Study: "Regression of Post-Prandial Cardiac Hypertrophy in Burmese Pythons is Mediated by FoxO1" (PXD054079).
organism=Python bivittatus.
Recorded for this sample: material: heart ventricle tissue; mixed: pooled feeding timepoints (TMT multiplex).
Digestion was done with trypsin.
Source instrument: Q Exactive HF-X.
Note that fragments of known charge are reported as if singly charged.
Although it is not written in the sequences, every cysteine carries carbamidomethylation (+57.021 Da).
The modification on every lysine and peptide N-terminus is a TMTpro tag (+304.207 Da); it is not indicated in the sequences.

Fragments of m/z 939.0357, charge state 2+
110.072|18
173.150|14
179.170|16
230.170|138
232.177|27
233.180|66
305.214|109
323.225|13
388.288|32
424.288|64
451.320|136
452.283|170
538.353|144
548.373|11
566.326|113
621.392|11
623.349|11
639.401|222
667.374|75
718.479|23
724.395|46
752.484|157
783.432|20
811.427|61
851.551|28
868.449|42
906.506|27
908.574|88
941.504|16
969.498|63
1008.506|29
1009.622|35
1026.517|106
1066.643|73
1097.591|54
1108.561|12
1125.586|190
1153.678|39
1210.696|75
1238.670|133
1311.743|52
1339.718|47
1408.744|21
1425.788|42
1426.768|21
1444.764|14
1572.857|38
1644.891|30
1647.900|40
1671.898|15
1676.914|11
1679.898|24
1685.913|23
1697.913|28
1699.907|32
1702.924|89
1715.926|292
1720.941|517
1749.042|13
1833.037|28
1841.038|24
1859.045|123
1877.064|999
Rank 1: FNTGSGTGVITSK
ID confidence: 99%
Competing matches: none found
Modifications: only the fixed ones | Molecular formula: C70[13C]14H139N17[15N]4O26 | Error: +0.9 ppm | Explained intensity: 66% | Cleavages seen: 12 of 12 | Species: Python bivittatus | Stretches of unproven order: none
Assignments: y1 451.320, y2 538.353, y3 639.401, y4 752.484, y5 851.551, y6 908.574, y7 1009.622, y8 1066.643, y9 1153.678, y10 1210.696, y11 1311.743, y12 1425.788, b1 452.283, b2 566.326, b3 667.374, b4 724.395, b5 811.427, b6 868.449, b7 969.498, b8 1026.517, b9 1125.586, b10 1238.670, b11 1339.718, y3-H2O 621.392, b8-H2O 1008.506, b9-NH3 1108.561, b12-H2O 1408.744, a1 424.288, a5 783.432, a7 941.504, a9 1097.591, parent 1877.064, tag ion 305.214